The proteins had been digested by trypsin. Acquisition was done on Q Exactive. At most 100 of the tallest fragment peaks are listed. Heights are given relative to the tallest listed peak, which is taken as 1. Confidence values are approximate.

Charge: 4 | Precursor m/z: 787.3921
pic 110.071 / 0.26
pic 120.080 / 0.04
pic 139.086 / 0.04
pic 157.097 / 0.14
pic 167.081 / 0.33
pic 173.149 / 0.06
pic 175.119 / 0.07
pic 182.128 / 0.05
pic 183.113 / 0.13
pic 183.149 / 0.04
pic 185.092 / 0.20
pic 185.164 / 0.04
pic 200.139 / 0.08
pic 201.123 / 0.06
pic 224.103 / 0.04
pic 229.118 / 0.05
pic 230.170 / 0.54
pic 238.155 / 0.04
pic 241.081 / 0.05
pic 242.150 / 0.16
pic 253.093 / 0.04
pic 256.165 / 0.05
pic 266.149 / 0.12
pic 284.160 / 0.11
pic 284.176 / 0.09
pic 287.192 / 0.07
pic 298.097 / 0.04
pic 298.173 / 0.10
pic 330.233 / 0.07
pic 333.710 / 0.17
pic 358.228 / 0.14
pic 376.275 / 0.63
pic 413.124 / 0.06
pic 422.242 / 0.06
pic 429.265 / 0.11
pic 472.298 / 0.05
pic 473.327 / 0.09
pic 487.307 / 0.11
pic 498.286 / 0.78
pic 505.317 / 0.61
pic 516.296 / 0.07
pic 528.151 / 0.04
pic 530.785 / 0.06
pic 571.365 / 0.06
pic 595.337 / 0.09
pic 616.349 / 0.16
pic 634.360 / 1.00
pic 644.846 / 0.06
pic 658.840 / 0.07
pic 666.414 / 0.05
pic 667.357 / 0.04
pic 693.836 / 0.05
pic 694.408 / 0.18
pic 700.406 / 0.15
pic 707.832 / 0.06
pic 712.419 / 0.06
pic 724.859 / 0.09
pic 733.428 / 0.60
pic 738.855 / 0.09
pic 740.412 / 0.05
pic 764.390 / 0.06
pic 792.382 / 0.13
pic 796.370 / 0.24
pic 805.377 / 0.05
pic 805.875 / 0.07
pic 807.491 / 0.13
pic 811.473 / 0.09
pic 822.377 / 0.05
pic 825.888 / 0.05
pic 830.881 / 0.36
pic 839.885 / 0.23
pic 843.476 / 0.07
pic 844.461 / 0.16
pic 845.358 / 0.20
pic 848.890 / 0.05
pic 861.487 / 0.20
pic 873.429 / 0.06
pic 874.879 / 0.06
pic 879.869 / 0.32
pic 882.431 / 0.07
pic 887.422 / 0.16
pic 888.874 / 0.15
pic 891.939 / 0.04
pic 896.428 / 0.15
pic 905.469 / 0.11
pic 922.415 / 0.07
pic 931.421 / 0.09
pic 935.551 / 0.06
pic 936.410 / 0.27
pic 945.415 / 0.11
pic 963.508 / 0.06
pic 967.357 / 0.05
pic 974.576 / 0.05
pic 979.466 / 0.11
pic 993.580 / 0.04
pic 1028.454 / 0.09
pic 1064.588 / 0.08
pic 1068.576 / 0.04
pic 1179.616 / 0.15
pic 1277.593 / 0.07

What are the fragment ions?
376.275 -> y1+; 505.317 -> y2+; 634.360 -> y3+; 733.428 -> y4+; 861.487 -> y5+; 974.576 -> y6+; 287.192 -> b1+; 358.228 -> b2+; 429.265 -> b3+; 792.382 -> b6+; 905.469 -> b7+; 1277.593 -> b10+; 707.832 -> b11++; 845.358 -> b13++; 888.874 -> b14++; 945.415 -> b15++; 487.307 -> y2-H2O+; 616.349 -> y3-H2O+; 843.476 -> y5-H2O+; 844.461 -> y5-NH3+; 422.242 -> y5-H2O++; 498.286 -> b4-H3PO4+; 595.337 -> b5-H3PO4+; 694.408 -> b6-H3PO4+; 807.491 -> b7-H3PO4+; 935.551 -> b8-H3PO4+; 1064.588 -> b9-H3PO4+; 1179.616 -> b10-H3PO4+; 658.840 -> b11-H3PO4++; 738.855 -> b12-H3PO4++; 796.370 -> b13-H3PO4++; 839.885 -> b14-H3PO4++; 879.869 -> b14-H2O++; 896.428 -> b15-H3PO4++; 936.410 -> b15-H2O++; 1028.454 -> b17-H2O++; 330.233 -> a2+; 764.390 -> a6+; 157.097 -> PS-CO internal; 167.081 -> PS-H2O internal; 183.113 -> SL-H2O internal; 185.092 -> PS internal; 201.123 -> SL internal; 229.118 -> VE internal; 242.150 -> LQ internal; 253.093 -> DH internal; 266.149 -> PSV-H2O internal; 284.160 -> PSV internal; 298.097 -> HC[Carbamidomethyl] internal; 298.173 -> SLP internal; 413.124 -> DHC[Carbamidomethyl] internal; 528.151 -> DHC[Carbamidomethyl]D internal; 110.071 -> Imm-H; 230.170 -> cleaved tag

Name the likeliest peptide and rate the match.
{"[TMT6plex]-GAAS[Phospho]PVLQEDHC[Carbamidomethyl]DSLPSVLQVEEK[TMT6plex]": "99%"}